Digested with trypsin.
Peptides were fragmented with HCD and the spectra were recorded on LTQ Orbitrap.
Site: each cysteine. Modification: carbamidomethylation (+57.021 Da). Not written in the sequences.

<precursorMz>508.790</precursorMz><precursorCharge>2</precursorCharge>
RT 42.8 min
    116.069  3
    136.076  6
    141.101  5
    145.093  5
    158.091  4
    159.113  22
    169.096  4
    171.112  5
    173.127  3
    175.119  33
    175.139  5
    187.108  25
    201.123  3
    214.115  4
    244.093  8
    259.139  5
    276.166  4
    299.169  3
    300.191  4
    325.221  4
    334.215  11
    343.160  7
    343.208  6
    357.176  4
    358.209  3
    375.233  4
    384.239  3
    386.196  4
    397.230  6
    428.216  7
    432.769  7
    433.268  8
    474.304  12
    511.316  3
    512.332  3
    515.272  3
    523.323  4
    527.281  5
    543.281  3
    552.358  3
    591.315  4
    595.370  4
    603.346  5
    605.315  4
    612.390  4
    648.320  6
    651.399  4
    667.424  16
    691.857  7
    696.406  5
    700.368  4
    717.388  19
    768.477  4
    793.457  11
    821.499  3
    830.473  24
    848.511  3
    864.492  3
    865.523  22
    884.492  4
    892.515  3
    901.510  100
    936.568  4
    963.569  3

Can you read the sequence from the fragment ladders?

Precursor at m/z 508.790 and 2+, hence neutral mass 1015.565 Da.

Series: y; read from: C-terminus; start: water plus a proton (19.018):
y1 175.119: +156.101 = R
y2 276.166: +101.047 = T
y3 375.233: +99.067 = V
y4 474.304: +99.071 = V
y5 603.346: +129.042 = E
y6 717.388: +114.042 = N
y7 830.473: +113.085 = L/I
y8 901.510: +71.037 = A
Delta (MH+ - last y): 115.06 = S with the terminal +28.03

Reading from the N-terminal end, the b series starts at a proton (1.007):
b1 116.069: +115.062 = S with the terminal +28.03
b2 187.108: +71.039 = A
b3 300.191: +113.083 = L/I
b5 543.281: +243.090 = a gap consistent with D + Q, or E + N, or G + W

The match is (+28.03)-SAINEVVTR (calculated mass 1015.566 Da). The steps do not tell L from I, so the letters chosen there are not shown by the ladders.

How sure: 90%
Explained peaks:
175.119,y1 +R
276.166,y2 +T
375.233,y3 +V
474.304,y4 +V
603.346,y5 +E
717.388,y6 +N
830.473,y7 +I
901.510,y8 +A
116.069,b1 +(+28.03)-S
187.108,b2 +A
300.191,b3 +I
543.281,b5 +NE
158.091,y1-NH3
259.139,y2-NH3
358.209,y3-NH3
700.368,y6-NH3
169.096,b2-H2O
159.113,a2
173.127,internal VT-CO
201.123,internal VT
244.093,internal NE
299.169,internal AIN
343.160,internal NEV
357.176,internal INE
428.216,internal AINE